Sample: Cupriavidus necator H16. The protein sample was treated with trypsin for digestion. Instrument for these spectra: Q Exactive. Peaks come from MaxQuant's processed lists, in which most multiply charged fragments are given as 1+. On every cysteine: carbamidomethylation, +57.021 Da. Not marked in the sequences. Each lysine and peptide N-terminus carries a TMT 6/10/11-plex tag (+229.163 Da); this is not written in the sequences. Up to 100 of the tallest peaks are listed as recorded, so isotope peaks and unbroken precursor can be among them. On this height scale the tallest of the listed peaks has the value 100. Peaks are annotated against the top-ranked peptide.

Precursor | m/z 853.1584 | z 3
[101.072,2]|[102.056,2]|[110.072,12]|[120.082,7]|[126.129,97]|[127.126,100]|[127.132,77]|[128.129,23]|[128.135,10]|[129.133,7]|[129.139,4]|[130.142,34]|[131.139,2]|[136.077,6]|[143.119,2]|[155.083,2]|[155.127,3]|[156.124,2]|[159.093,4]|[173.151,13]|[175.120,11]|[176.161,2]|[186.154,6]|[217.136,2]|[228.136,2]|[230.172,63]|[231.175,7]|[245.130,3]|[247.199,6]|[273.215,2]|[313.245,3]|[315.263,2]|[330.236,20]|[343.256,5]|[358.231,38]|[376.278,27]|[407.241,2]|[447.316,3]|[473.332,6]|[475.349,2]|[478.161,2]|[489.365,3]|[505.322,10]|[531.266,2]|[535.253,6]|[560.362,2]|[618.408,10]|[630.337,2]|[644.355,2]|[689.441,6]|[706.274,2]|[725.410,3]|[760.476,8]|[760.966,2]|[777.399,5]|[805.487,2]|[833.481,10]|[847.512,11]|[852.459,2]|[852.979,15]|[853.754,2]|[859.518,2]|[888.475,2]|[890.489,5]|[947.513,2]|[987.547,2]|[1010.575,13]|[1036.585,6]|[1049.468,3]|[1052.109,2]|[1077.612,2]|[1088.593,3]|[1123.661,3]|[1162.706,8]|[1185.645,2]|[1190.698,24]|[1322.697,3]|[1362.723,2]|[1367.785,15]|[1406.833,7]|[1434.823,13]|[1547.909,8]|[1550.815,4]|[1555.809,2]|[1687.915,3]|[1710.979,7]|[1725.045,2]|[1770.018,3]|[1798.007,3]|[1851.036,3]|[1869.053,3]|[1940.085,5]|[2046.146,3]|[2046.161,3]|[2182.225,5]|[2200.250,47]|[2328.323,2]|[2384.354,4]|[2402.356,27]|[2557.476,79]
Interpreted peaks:
mz,ion
376.278,y1
505.322,y2
618.408,y3
689.441,y4
760.476,y5
847.512,y6
1010.575,y7
1123.661,y8
1367.785,y10
1725.045,y11
2046.161,y14
1052.109,y15++
2200.250,y16
358.231,b1
1190.698,b7
1434.823,b9
1547.909,b10
1710.979,b11
1798.007,b12
1869.053,b13
1940.085,b14
2182.225,b16
890.489,b12-H2O++
1851.036,b13-H2O
330.236,a1
1162.706,a7
1406.833,a9
1770.018,a12
2557.476,prec
155.083,int(PG)
217.136,int(PF-CO)
245.130,int(PF)
833.481,int(PGSSFK)
101.072,imm(Q)
102.056,imm(E)
120.082,imm(F)
136.077,imm(Y)
230.172,intact tag
126.129,reporter
127.126,reporter
127.132,reporter
128.129,reporter
128.135,reporter
129.133,reporter
129.139,reporter
130.142,reporter
131.139,reporter
231.175,intact tag iso1
Peptide: QPGSSFKPFIYSAALEK
Conf.: very strong, 99%
Formula: C112[13C]12H192N23[15N]3O31
Measured neutral mass: 2556.453 Da
Residues whose order the peaks leave open: S4-F6, P8-F9